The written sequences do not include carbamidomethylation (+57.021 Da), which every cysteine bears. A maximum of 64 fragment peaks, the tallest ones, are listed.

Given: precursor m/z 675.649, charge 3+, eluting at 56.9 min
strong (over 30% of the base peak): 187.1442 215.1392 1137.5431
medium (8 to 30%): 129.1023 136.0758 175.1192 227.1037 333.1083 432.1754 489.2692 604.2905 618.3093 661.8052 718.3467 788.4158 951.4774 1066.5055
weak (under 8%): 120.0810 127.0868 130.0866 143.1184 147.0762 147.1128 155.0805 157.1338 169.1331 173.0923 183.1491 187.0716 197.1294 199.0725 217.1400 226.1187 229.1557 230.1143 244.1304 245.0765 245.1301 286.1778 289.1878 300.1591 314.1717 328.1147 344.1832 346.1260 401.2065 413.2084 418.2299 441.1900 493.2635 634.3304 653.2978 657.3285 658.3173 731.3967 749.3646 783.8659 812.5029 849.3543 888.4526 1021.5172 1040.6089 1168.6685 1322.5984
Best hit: EDTIMLN[Deamidated]GEGSKDMISQR
Estimated probability: 99%
Alternative assignments: none
Chemical formula: C81H137N23O33S2
Matched intensity: 15%
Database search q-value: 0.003
Residues the ladder does not order: E1-D2, G8-E9, G10-K12, M14-Q17
Fragment assignments:
175.1192: y_1
245.0765: b_2
328.1147: b_3-H2O
346.1260: b_3
604.2905: y_11^2
634.3304: y_5
653.2978: y_12-NH3^2
661.8052: y_12^2
718.3467: y_13^2
749.3646: y_6
783.8659: y_14^2
1021.5172: y_9
1322.5984: y_12

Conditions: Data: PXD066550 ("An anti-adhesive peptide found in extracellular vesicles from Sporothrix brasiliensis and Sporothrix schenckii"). The material is from Sporothrix sp. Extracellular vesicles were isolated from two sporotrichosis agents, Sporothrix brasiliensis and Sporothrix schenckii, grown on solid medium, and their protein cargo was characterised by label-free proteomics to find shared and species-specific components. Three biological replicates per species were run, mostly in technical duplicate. The protease here was trypsin. Spectra were recorded on Orbitrap Exploris 480 using HCD fragmentation.